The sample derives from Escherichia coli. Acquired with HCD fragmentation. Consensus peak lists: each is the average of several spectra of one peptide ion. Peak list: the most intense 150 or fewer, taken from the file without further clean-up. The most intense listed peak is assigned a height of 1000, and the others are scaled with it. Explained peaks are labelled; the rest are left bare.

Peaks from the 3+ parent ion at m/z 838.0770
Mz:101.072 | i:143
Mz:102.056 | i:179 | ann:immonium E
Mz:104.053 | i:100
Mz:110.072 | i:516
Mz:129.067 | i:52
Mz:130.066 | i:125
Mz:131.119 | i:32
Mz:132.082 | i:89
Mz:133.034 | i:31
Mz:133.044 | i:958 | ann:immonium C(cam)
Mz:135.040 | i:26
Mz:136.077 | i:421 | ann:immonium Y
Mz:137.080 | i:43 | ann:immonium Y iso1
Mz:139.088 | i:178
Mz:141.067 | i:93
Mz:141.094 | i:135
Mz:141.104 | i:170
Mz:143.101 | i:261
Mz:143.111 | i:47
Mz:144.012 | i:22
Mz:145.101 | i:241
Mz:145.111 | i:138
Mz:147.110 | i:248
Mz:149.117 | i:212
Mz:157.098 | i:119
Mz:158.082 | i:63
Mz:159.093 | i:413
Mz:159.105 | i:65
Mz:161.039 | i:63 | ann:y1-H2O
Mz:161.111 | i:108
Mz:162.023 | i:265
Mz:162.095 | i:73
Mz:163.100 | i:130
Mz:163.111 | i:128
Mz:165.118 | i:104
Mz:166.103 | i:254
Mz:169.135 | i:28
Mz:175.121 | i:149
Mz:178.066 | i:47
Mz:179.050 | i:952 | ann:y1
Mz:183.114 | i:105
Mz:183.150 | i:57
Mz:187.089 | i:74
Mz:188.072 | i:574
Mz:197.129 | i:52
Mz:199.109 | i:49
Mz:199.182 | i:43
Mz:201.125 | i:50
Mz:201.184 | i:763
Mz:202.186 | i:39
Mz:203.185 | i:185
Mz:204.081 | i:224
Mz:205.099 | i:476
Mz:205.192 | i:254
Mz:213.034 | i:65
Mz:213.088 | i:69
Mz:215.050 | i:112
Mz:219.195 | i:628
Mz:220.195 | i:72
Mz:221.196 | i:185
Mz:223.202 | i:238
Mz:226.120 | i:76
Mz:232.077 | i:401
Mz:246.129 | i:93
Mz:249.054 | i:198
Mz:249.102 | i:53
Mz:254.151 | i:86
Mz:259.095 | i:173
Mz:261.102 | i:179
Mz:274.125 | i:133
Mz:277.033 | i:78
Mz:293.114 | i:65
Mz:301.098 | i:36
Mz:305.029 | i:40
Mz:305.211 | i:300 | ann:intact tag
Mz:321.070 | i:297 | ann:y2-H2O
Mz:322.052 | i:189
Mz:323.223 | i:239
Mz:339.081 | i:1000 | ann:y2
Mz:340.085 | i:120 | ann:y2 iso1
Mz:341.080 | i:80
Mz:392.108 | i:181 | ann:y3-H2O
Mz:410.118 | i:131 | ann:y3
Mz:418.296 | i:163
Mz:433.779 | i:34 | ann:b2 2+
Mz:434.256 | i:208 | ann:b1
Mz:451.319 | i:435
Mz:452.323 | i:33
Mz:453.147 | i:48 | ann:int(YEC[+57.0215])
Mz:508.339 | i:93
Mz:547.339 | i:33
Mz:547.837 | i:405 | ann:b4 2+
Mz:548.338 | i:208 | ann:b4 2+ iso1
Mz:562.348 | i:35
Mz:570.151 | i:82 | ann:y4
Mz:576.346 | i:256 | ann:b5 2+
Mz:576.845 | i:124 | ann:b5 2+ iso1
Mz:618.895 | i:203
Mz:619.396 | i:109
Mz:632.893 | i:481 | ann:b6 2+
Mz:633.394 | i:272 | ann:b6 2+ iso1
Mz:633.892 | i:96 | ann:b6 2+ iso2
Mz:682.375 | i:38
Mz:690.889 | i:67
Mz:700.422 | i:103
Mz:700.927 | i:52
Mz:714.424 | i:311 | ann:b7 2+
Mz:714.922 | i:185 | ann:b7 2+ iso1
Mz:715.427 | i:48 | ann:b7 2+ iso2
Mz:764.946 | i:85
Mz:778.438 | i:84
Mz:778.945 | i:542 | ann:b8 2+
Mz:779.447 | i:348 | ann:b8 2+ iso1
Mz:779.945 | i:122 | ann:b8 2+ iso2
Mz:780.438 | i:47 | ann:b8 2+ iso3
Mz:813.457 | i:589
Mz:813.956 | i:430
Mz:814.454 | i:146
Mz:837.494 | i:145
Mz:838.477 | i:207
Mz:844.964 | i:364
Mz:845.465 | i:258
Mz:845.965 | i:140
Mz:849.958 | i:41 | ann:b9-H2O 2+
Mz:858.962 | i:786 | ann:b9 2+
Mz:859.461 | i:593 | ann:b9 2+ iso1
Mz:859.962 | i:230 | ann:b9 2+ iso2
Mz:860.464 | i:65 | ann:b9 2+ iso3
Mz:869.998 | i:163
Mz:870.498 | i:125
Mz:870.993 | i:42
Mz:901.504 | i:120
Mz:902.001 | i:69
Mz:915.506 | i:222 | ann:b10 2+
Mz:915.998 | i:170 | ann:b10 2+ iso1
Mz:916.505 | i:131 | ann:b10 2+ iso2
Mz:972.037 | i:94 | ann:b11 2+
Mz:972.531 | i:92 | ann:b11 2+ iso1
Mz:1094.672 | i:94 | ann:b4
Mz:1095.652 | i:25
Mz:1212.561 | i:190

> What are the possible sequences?
[+304.2054]-EK[+304.2054]LDGLYEC[+57.0215]ILC[+57.0215]AC[+57.0215]C[+57.0215] [99%]

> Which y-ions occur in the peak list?
y1, y2, y3 and y4.

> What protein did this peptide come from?
Succinate dehydrogenase iron-sulfur subunit (sdhB, P07014), residues 141 to 155.

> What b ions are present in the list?
b1, b2, b4, b5, b6, b7, b8, b9, b10 and b11.

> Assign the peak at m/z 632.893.
m/z 632.893 represents b6 2+, namely the first 6 residues (EKLDGL), charge 2+.